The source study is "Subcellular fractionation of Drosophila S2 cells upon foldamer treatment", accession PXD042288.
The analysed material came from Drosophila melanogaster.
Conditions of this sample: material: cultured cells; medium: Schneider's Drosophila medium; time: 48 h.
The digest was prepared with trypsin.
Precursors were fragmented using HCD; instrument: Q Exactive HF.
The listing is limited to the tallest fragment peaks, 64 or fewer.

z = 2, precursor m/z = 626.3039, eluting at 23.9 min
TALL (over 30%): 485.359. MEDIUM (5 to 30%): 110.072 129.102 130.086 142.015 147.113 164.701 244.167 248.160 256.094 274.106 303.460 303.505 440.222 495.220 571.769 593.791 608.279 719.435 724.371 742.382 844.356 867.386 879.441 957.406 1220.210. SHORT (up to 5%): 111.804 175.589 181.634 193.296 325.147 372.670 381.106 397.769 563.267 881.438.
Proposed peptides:
1) GTDVHDIEHTK (99%)
Modifications: none
Theoretical neutral mass: 1250.5891 Da
Precursor mass error: +3.3 ppm
Matched intensity: 30%
Bond coverage: 6 of 10
Taxon: Drosophila melanogaster
Neutral mass: 1250.593 Da
Ion assignments: 879.441 y7; 110.072 imm. H; 256.094 b3-H2O; 742.382 y6; 274.106 b3; 867.386 b8; 129.102 y1-H2O; 147.113 y1; 495.220 internal HDIE; 440.222 y7++; 248.160 y2; 724.371 y6-H2O; 130.086 y1-NH3